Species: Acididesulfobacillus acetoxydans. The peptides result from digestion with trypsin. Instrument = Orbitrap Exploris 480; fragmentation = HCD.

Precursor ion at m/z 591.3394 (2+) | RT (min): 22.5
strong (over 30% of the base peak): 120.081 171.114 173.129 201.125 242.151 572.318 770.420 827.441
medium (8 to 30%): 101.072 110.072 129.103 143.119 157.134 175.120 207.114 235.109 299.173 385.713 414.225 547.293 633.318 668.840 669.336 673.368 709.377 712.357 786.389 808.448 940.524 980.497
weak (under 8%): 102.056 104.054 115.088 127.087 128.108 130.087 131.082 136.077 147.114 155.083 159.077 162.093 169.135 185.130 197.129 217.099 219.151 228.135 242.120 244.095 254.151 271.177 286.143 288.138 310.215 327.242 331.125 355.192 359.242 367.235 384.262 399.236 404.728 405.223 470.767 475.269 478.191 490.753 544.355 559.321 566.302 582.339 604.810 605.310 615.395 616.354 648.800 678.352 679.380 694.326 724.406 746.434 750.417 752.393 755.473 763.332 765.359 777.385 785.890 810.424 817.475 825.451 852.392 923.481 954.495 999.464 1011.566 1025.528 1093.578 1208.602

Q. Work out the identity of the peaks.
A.
175.12  y1 +R
359.24  y3 +LA
559.32  y5 +AE
673.37  y7 +GG
770.42  y8 +P
385.71  y8++
827.44  y9 +G
414.23  y9++
940.52  y10 +L
470.77  y10++
1011.57  y11 +A
171.11  b2 +GL
242.15  b3 +A
405.22  y9-H2O++
143.12  a2
582.34  precursor-H2O++
102.06  immonium E

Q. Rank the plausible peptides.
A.
* GLALGPGGAELAR: 99%
Probably co-isolated: TVFSAGDLGDVHPNSVR/3 at m/z 590.97, with b2 201.13, y5 572.32, y6 709.38, y7 808.45, y8 923.48, y9 980.50, y10 1093.58, y11 1208.60